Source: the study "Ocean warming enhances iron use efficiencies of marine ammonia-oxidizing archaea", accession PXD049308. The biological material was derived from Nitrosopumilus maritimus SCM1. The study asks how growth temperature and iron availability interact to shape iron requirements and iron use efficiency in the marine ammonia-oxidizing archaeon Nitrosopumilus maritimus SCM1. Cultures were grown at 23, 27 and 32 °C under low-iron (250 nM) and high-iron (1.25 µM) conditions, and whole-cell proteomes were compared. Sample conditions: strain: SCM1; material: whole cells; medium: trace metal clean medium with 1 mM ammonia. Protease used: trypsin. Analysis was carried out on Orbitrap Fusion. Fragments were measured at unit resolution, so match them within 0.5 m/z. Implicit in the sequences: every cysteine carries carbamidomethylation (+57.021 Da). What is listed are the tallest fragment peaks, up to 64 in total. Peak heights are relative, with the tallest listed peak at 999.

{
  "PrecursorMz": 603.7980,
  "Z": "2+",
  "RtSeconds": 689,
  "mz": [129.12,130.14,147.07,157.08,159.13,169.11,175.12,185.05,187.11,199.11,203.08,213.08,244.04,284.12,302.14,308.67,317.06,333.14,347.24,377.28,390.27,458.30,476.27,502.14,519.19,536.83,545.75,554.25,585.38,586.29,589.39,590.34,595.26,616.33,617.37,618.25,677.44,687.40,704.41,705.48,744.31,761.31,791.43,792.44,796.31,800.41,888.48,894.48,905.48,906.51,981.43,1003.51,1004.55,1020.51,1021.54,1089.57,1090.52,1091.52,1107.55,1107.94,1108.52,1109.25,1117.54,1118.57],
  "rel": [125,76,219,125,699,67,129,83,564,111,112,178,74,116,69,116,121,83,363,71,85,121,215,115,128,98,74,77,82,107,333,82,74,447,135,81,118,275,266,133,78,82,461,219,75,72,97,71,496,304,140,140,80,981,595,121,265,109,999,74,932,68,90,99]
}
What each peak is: y1-H2O at 129.12, y1 at 147.07, a2 at 159.13, b2-H2O at 169.11, b2 at 187.11, b3-H2O at 284.12, b3 at 302.14, y3 at 347.24, y4-H2O at 458.30, y4 at 476.27, y10²⁺ at 554.25, y5 at 589.39, y5+i at 590.34, b6 at 618.25, y6-NH3 at 687.40, y6 at 704.41, y6+i at 705.48, y7 at 791.43, y7+i at 792.44, y8-NH3 at 888.48, y8 at 905.48, y8+i at 906.51, y9-NH3 at 1003.51, y9-NH3+i at 1004.55, y9 at 1020.51, y9+i at 1021.54, y10-H2O at 1089.57, y10-NH3 at 1090.52, y10-NH3+i at 1091.52, y10 at 1107.55
Top candidate: VSDNSDLESIK
Probability: 99%
PTMs: none
Formula: C49H83N13O22
Calculated monoisotopic mass: 1205.5776 Da
Explained intensity: 66%
Bond coverage: 9 of 10
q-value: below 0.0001
Protein: Uncharacterized protein (Nmar_0571, A9A254)
Organism: Nitrosopumilus maritimus
Neutral mass: 1205.581 Da
Order not fixed by the main ion series: S9-I10